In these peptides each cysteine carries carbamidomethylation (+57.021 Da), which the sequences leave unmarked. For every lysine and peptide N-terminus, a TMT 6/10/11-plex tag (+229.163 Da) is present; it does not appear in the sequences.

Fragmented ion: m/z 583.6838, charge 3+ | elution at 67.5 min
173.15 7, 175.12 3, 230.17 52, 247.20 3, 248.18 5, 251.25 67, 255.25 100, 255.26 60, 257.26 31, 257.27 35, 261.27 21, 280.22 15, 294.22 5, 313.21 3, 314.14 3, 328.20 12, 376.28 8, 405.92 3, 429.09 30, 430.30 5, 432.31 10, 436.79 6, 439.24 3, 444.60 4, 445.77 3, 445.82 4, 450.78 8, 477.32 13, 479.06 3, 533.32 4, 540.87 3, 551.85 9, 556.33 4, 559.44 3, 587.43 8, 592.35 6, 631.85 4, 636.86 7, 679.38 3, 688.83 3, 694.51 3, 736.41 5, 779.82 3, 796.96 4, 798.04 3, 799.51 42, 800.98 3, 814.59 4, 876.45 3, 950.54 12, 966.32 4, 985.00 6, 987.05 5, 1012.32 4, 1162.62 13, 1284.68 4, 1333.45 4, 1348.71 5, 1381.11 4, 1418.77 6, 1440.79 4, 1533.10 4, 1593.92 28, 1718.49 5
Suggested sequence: KPDTLGSN[Deamidated]TK [0.99]
Elemental formula: C68[13C]12H136N15[15N]3O24; Precursor mass error: +0.4 ppm; Intensity explained: 24%; Bonds covered: 8 of 9; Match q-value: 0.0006; From protein: UDP-glucuronosyltransferase (A0A3Q2E862); Position in protein: 306-315; Order not fixed by the main ion series: P2-D3
Fragment matches:
230.17  cleaved tag
294.22  b1++
376.28  y1
450.78  b4++
477.32  y2
559.44  a1
587.43  b1
592.35  y3
636.86  b8++
679.38  y4
736.41  y5
799.51  b3
950.54  y7
1162.62  y9

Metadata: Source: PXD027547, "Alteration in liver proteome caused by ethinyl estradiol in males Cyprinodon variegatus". Organism(s): Cyprinodon variegatus. The sample: run type: fraction series; material: liver; sex: male; TMT mix: 5 ethinyl estradiol 100 ng/L pools and 5 solvent control (DMSO) pools; time: 7 days exposure. enzyme=trypsin. Run on LTQ Orbitrap Elite.